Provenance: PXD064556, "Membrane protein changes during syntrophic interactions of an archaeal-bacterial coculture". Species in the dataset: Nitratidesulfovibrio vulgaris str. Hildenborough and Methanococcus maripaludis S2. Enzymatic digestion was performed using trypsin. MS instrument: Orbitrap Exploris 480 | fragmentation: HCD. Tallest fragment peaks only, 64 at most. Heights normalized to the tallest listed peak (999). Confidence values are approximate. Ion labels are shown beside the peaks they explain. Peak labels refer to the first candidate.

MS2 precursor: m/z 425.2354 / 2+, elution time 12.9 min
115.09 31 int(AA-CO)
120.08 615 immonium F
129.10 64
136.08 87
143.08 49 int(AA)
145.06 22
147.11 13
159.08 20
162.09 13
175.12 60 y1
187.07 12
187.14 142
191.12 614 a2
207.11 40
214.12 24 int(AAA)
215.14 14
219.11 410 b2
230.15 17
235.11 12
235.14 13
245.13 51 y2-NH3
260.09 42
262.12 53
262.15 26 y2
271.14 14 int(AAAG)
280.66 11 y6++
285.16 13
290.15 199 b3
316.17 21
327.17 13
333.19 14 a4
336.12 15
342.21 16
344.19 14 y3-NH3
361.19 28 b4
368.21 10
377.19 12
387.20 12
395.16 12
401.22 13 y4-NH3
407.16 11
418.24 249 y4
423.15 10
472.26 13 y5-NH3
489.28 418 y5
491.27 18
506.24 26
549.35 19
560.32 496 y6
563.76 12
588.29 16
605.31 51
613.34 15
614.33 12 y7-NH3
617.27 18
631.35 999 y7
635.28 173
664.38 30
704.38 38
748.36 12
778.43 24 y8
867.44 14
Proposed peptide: AFAAAGVSR
Est. probability: 0.99
Modifications: none
Formula: C37H60N12O11
Theoretical neutral mass: 848.4505 Da
Error: +6.8 ppm
Matched intensity: 79%
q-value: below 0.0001
Residues the ladder does not order: G6-V7